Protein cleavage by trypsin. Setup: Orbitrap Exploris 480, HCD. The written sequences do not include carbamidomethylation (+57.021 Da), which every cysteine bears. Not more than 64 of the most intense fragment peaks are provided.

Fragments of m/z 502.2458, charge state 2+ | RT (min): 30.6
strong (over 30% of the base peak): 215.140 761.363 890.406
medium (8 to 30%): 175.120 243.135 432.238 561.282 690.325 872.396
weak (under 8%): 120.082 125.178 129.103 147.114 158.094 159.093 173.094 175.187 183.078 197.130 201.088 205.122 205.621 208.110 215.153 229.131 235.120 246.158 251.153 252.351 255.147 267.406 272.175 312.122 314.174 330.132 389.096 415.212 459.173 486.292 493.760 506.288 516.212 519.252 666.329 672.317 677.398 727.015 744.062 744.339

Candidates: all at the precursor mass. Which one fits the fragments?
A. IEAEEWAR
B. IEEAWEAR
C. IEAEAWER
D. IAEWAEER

Answer: A

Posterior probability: 99%
Assignments:
m/z 761.363: y6
m/z 890.406: y7
m/z 215.140: a2
m/z 243.135: b2
m/z 690.325: y5
m/z 561.282: y4
m/z 432.238: y3
m/z 175.120: y1
m/z 872.396: y7-H2O
m/z 159.093: immonium W
m/z 201.088: internal EA
m/z 246.158: y2
m/z 173.094: internal EA-CO
m/z 330.132: internal EAE
m/z 516.212: internal AEEW
m/z 312.122: internal EAE-H2O
m/z 415.212: y3-NH3
m/z 672.317: y5-H2O
m/z 229.131: y2-NH3
m/z 314.174: b3
m/z 744.339: y6-NH3
m/z 183.078: internal EA-H2O
m/z 158.094: y1-NH3
m/z 459.173: internal EAEE